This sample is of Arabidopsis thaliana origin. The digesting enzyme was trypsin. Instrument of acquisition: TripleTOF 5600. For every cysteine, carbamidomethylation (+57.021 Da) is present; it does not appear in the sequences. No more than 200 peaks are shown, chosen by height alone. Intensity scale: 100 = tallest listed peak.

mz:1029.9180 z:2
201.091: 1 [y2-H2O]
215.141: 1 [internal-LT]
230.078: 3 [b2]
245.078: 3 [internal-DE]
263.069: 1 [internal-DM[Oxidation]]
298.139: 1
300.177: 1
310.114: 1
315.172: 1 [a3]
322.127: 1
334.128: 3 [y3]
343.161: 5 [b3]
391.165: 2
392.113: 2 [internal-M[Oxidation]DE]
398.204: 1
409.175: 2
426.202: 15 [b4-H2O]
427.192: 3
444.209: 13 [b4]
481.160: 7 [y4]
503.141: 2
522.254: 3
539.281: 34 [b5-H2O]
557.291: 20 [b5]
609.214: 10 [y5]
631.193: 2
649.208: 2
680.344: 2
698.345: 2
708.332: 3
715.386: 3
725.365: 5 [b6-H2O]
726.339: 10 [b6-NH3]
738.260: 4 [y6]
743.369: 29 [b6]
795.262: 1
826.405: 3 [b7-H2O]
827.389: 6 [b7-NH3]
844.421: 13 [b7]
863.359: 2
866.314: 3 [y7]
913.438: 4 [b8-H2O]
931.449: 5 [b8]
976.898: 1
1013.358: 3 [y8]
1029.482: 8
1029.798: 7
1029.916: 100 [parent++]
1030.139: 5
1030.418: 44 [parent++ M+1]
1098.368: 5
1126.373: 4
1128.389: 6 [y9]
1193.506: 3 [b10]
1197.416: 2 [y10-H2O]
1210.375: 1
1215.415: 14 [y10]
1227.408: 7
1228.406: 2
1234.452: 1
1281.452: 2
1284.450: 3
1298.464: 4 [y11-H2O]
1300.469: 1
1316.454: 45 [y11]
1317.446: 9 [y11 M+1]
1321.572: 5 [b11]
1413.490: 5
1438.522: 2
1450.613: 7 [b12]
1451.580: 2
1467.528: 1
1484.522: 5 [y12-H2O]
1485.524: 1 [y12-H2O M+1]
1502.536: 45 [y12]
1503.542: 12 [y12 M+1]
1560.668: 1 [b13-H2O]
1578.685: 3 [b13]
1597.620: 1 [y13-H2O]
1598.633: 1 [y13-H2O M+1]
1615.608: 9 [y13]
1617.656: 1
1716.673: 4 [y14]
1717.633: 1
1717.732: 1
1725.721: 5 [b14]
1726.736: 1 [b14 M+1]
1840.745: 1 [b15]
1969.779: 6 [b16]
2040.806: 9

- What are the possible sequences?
  1. DNLTLWTSDM[Oxidation]QEQM[Oxidation]DEA | firm, 99%

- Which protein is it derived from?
  14-3-3-like protein G-BOX factor 14 lambda (GRF6, P48349), residues 232 to 248 (shared; other genes: 1).

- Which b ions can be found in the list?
  b2, b3, b4, b5, b6, b7, b8, b10, b11, b12, b13, b14, b15 and b16.